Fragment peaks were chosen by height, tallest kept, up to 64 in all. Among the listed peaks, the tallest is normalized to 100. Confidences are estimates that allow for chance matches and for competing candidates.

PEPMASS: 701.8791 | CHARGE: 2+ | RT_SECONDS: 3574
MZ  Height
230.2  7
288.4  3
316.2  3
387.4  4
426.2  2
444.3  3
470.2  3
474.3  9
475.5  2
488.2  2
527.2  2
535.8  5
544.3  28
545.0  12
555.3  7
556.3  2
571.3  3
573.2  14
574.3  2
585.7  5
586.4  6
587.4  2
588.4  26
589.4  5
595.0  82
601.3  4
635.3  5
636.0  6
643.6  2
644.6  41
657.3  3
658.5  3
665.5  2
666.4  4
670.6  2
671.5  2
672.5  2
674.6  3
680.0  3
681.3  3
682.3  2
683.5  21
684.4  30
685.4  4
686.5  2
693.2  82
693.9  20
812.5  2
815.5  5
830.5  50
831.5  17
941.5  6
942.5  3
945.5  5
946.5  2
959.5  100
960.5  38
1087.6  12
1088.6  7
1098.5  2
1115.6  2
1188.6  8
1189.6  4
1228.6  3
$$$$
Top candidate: DVTKEEINSVLR [very high, 99%]
Modified residues: none | Calculated monoisotopic mass: 1401.7464 Da | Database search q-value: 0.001 | Observed mass: 1401.744 Da
Peak identities: 959.5 is y8; 595.0 is y10(2+); 693.2 is p-H2O(2+); 830.5 is y7; 644.6 is y11(2+); 960.5 is y8 M+1; 684.4 is y6-NH3; 544.3 is y9(2+); 588.4 is y5; 683.5 is y6-H2O; 831.5 is y7 M+1; 573.2 is b5; 1087.6 is y9; 474.3 is y4; 1188.6 is y10; 555.3 is b5-H2O; 1088.6 is y9 M+1; 941.5 is y8-H2O; 589.4 is y5 M+1; 815.5 is b7; 1189.6 is y10 M+1; 387.4 is y3; 316.2 is b3; 1228.6 is b11; 444.3 is b4; 571.3 is y5-NH3; 574.3 is b5 M+1; 426.2 is b4-H2O; 812.5 is y7-H2O; 1115.6 is b10; 1098.5 is b10-NH3; 475.5 is y4 M+1

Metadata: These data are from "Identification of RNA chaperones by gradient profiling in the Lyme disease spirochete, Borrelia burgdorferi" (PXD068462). The sample was sourced from Borreliella burgdorferi. Sample conditions: run type: fraction series; strain: B31-5A4; material: cell lysate; medium: BSK-II medium; extract: glycerol gradient 10-40% fraction; fraction: fraction 5. Protein digestion was performed with trypsin. The peptide ions were fragmented by CID; the mass spectrometer was LTQ Orbitrap Velos. MS2 resolution: low (0.5 m/z tolerance).